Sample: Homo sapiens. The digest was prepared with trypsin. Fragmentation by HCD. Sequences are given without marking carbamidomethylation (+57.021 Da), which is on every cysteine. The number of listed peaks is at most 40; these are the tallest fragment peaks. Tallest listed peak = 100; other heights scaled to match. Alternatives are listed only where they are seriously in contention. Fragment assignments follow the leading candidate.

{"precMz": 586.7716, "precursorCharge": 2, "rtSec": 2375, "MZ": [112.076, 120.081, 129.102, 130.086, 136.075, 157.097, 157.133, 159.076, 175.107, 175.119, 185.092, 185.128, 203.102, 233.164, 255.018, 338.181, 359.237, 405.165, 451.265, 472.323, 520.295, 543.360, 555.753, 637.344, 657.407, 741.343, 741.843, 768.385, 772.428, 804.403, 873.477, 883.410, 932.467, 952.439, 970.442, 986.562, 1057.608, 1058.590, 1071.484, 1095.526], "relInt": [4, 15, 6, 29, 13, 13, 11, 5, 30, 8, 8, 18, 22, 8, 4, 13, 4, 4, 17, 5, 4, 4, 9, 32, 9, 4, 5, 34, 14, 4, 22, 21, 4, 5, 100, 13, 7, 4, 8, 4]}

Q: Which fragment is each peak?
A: {"imm. Y": 136.075, "a2": 175.107, "y1": 175.119, "b2-18": 185.092, "b2": 203.102, "y2": 338.181, "b4": 405.165, "y3": 451.265, "y4": 637.344, "y5": 768.385, "y6": 883.410, "y7-18": 952.439, "y7": 970.442, "y8": 1071.484}

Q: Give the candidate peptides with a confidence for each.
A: TTSDMWLYR
Estimated probability: 99%

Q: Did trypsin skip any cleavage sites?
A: None present.

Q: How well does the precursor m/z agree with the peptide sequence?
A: Compared with the calculated m/z (586.7739), the error amounts to -3.9 ppm.